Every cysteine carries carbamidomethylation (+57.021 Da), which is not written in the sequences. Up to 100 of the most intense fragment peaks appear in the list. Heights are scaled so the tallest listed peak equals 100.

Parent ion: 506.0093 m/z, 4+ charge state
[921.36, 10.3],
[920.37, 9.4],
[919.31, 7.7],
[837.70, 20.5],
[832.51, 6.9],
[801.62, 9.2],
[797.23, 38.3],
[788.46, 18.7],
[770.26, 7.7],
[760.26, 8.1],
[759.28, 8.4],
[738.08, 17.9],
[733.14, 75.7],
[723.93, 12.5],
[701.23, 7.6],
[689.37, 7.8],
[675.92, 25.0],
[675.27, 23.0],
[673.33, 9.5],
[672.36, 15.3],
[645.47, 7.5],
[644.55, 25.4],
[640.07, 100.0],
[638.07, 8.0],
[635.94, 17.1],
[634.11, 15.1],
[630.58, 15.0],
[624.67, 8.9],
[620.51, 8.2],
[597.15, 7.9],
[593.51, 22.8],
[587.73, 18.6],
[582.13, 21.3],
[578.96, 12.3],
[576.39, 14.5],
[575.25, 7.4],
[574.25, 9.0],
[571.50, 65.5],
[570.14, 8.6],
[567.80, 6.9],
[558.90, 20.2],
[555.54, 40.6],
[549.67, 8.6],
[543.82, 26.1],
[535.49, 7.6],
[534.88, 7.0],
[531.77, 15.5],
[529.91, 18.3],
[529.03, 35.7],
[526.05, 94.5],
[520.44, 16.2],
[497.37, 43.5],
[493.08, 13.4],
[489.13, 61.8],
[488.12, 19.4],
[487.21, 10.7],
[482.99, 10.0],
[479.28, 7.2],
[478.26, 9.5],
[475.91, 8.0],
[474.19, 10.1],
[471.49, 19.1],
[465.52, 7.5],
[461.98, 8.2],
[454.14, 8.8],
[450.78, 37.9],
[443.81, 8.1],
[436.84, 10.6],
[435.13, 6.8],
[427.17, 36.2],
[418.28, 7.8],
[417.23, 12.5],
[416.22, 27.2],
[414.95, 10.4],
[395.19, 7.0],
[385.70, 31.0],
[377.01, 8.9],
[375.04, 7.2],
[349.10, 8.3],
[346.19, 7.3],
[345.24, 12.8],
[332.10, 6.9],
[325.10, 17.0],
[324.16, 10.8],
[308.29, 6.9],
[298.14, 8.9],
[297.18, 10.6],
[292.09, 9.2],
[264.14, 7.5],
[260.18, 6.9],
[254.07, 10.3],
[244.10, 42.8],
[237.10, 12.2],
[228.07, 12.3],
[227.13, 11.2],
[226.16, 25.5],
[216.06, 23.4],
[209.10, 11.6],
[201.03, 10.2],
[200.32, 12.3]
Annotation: 216.06 a2; 244.10 b2; 427.17 y11(3+); 450.78 y12(3+) or b12(3+); 474.19 y4; 489.13 y13(3+); 555.54 y15(3+); 571.50 y10(2+); 640.07 y11(2+); 672.36 y6 or b6; 675.27 b12(2+) or y12(2+); 723.93 b13(2+) or y13-18(2+); 733.14 y13(2+); 797.23 y14(2+); 832.51 y15(2+)
Possible identities: {"NENAQDAHEAIRPTSVLR": "99%"}
Mods: none; Monoisotopic mass: 2020.0086 Da; Mass error: -0.3 ppm; Bond coverage: 7 of 17; Organism: Bacillus subtilis; Observed mass: 2020.008 Da; Residues whose order the peaks leave open: N1-E2, D6-A7, E9-T14, S15-R18

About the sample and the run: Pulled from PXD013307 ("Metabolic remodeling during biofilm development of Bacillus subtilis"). The sample originates from Bacillus subtilis subsp. subtilis NCIB 3610 = ATCC 6051 = DSM 10. Sample details: strain: NCIB 3610; material: pellicle biofilm cells; time: 28 h. Proteins were digested with trypsin. These are HCD spectra. Expect fragment mass errors of up to 0.5 m/z.